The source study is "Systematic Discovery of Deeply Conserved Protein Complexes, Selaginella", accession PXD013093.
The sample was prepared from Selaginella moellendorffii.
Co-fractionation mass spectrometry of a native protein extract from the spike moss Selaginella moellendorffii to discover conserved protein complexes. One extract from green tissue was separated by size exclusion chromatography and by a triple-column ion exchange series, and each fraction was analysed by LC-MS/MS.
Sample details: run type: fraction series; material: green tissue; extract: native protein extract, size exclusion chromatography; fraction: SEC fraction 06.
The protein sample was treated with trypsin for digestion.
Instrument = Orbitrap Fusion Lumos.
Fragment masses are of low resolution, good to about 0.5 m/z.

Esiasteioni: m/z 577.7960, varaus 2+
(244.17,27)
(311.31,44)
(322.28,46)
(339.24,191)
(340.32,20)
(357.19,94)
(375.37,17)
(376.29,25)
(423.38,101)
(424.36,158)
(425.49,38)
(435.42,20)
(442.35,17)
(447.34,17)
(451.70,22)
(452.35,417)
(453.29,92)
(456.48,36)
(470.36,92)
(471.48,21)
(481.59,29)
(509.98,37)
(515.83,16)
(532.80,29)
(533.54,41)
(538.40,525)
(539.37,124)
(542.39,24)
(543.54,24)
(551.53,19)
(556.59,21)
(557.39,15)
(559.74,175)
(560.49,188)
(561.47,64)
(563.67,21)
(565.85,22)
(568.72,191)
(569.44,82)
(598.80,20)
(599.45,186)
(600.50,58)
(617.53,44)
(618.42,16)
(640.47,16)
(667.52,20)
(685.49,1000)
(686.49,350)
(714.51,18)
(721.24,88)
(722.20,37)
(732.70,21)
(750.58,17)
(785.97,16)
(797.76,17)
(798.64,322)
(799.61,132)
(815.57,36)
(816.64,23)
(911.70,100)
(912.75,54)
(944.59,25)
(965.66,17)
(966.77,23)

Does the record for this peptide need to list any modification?
No.

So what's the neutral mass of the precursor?
1153.577 Da = 2 × (m/z − 1.00728).

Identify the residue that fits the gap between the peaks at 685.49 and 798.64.
Peak-to-peak difference 113.15; matches leucine or isoleucine (L/I), residue mass 113.08.

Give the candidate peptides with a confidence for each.
ENLLFDTFR (99%)

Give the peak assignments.
mz,ion
244.17,b2+
322.28,y2+
339.24,b3-H2O+
357.19,b3+
423.38,y3+
452.35,b4-H2O+
453.29,b4-H2O+ 13C
456.48,y7++
470.36,b4+
471.48,b4+ 13C
538.40,y4+
539.37,y4+ 13C
568.72,precursor-H2O++
599.45,b5-H2O+
617.53,b5+
618.42,b5+ 13C
685.49,y5+
686.49,y5+ 13C
714.51,b6-H2O+
798.64,y6+
799.61,y6+ 13C
815.57,b7-H2O+
911.70,y7+
912.75,y7+ 13C

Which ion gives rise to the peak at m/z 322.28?
At m/z 322.28 the ion is y2+, which denotes the last 2 residues (FR), charge 1+.

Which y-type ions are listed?
y2, y3, y4, y5, y6 and y7.

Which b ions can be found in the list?
b2, b3, b4 and b5.

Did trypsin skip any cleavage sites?
Missed cleavages: none.